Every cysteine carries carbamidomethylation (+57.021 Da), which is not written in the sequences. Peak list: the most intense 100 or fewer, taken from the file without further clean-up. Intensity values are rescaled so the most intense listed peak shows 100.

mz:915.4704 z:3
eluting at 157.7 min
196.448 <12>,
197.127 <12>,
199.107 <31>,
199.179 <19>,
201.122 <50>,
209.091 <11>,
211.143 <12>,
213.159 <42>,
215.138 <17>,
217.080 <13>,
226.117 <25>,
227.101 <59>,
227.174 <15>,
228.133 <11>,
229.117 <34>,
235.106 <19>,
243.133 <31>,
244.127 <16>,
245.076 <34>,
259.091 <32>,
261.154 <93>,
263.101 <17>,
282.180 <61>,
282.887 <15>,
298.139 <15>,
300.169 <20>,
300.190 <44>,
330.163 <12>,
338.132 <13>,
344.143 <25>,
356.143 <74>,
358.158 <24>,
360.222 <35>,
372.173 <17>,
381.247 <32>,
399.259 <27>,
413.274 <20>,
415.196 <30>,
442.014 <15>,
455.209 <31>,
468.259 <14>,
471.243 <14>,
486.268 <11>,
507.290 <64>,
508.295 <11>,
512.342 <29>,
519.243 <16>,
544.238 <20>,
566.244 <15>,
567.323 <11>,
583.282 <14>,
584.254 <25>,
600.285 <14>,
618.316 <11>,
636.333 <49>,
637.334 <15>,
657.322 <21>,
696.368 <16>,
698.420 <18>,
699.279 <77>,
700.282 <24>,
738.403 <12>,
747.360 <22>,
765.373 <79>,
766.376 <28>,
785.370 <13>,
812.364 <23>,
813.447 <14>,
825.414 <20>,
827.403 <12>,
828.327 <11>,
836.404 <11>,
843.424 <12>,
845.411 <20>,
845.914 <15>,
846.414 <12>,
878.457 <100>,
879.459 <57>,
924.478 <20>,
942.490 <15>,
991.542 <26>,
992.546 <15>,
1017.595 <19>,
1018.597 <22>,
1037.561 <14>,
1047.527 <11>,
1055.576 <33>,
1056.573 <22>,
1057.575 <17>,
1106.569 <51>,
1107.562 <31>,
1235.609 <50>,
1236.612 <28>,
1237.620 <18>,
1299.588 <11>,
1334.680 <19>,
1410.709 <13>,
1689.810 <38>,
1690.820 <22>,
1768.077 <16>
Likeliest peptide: VLSVLWDLEPEEVEDILEEFVNK - probable
PTMs: none | Calculated mass: 2743.3844 Da | Precursor error: +1.8 ppm | From protein: Apoptotic protease-activating factor 1 (APAF1, A0A671VQ00) | Protein's organism: Sparus aurata | Measured neutral mass: 2743.389 Da | Stretches of unproven order: V1-L2, L8-E9, P10-E12, N22-K23
Marked peaks:
  261.154 y2
  360.222 y3
  507.290 y4
  636.333 y5
  765.373 y6
  878.457 y7
  991.542 y8
  1106.569 y9
  1235.609 y10
  1334.680 y11
  1689.810 y14
  845.411 y14++
  213.159 b2
  300.190 b3
  399.259 b4
  512.342 b5
  698.420 b6
  813.447 b7
  1055.576 b9
  1410.709 b12
  244.127 y2-NH3
  747.360 y6-H2O
  836.404 y14-H2O++
  282.180 b3-H2O
  381.247 b4-H2O
  1037.561 b9-H2O
  199.107 int. EP-CO
  199.179 int. IL-CO
  201.122 int. LS
  209.091 int. EP-H2O
  215.138 int. LE-CO
  217.080 int. ED-CO
  227.101 int. EP
  227.174 int. IL
  229.117 int. DL
  243.133 int. LE
  245.076 int. ED
  259.091 int. EE
  300.169 int. LW
  338.132 int. EPE-H2O
  344.143 int. VED
  356.143 int. EPE
  358.158 int. DLE
  372.173 int. LEE
  413.274 int. LSVL
  415.196 int. LWD
  455.209 int. DLEP
  471.243 int. EDIL
  486.268 int. SVLW
  519.243 int. LEEF
  544.238 int. WDLE
  584.254 int. PEEVE
  699.279 int. PEEVED
  508.295 y4 13C
  637.334 y5 13C
  700.282 int. PEEVED 13C
  766.376 y6 13C
  845.914 y14++ 13C
  846.414 y14++ 13C2
  879.459 y7 13C
  992.546 y8 13C
  1056.573 b9 13C
  1057.575 b9 13C2
  1236.612 y10 13C
  1237.620 y10 13C2
  1690.820 y14 13C

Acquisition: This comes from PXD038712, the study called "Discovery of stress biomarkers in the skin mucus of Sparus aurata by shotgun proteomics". Sample species: Sparus aurata. Sample details: material: skin mucus; treatment: hypoxia. The digest was prepared with trypsin. For these measurements the instrument was Q Exactive.